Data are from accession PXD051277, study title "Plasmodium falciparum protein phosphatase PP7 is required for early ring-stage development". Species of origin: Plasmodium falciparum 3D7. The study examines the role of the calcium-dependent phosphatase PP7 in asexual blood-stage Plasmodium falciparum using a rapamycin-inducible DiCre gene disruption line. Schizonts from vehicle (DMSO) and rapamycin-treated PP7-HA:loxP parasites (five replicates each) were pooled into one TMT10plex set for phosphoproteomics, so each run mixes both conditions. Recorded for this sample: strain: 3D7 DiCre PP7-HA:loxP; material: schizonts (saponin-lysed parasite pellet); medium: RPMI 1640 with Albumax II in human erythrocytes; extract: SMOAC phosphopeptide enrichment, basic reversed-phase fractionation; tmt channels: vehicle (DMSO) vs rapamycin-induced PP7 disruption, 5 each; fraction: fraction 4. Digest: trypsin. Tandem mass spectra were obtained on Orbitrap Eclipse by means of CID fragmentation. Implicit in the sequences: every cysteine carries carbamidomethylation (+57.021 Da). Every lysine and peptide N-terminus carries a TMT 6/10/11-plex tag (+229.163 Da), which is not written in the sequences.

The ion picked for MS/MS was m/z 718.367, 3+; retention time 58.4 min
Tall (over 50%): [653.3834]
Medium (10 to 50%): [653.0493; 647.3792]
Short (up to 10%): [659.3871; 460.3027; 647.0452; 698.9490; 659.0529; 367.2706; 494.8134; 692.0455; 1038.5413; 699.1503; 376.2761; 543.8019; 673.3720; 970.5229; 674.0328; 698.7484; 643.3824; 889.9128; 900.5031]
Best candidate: NETVLNS[Phospho]S[Phospho]GEKK
Chance of being right: 90%
Other candidates: none close
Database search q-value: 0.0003; Organism: Plasmodium falciparum; Order not shown by the fragments: N1-V4, L5-N6, G9-E10
Fragment ions:
- y1, 376.2761
- y2++, 367.2706
- y4++, 460.3027
- y5++, 543.8019
- b4, 673.3720
- b6, 900.5031
- y5-H3PO4++, 494.8134